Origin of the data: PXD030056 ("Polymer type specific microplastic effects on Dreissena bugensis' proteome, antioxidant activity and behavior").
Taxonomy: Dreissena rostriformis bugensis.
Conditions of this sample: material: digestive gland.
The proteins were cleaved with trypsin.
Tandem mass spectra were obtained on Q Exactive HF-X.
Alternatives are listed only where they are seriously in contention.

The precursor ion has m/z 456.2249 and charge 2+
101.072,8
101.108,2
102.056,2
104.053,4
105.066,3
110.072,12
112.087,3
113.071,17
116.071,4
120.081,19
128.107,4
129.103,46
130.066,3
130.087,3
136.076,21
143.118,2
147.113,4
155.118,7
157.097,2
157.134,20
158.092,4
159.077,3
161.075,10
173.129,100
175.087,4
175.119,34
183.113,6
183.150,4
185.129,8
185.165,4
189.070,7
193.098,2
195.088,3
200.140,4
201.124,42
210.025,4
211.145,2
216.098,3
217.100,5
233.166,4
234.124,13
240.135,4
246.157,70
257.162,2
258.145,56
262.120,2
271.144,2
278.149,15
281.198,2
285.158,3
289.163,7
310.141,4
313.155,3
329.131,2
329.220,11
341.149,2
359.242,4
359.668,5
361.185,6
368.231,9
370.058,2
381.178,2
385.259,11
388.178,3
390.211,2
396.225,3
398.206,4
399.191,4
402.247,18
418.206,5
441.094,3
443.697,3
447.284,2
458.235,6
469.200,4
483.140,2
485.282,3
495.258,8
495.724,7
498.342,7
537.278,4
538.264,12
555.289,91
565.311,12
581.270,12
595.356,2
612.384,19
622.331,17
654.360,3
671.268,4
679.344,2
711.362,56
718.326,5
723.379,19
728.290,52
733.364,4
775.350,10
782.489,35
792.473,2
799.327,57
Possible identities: {"GMTGYGAVR": 0.90}
PTMs: none | Molecular formula: C38H62N12O12S | Calculated mass: 910.4331 Da | Matched intensity: 13% | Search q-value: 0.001
Peak assignments:
104.053: imm. M
112.087: imm. R-17
136.076: imm. Y
158.092: y_1-17
161.075: a_2
175.119: y_1
189.070: b_2
257.162: y_2-17
262.120: a_3
329.131: b_4-18
402.247: y_4
565.311: y_5
622.331: y_6
723.379: y_7